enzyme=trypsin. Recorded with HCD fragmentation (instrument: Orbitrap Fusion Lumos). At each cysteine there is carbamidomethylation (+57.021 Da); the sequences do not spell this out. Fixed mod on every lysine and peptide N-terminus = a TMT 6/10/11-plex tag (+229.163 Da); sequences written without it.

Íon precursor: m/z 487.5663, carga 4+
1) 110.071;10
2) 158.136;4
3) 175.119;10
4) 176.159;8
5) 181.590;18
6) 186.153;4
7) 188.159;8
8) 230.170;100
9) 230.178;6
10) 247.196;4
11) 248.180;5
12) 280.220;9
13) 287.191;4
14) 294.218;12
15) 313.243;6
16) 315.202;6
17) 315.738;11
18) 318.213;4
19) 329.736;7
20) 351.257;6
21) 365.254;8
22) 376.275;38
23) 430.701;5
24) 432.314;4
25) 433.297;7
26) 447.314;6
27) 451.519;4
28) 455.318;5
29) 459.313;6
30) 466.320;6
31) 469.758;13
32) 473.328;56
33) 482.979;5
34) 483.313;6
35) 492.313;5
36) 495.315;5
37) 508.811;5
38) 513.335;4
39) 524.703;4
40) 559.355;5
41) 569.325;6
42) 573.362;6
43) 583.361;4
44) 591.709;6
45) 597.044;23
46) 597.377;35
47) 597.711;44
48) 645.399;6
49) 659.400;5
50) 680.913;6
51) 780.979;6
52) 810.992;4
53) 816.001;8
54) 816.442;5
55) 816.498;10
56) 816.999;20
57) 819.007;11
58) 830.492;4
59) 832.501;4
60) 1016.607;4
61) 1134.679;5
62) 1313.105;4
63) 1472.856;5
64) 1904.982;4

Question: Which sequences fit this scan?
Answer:
* KAATGETKPK [99%]

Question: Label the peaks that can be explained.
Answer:
intact tag: 230.170
b1²⁺: 294.218
b2²⁺: 329.736
b3²⁺: 365.254
y1: 376.275
y2-H2O: 455.318
y4²⁺: 466.320
y2: 473.328
parent-NH3⁴⁺: 483.313
b8³⁺: 492.313
b6²⁺: 508.811
y6²⁺: 559.355
y8²⁺: 645.399
y9²⁺: 680.913
b6: 1016.607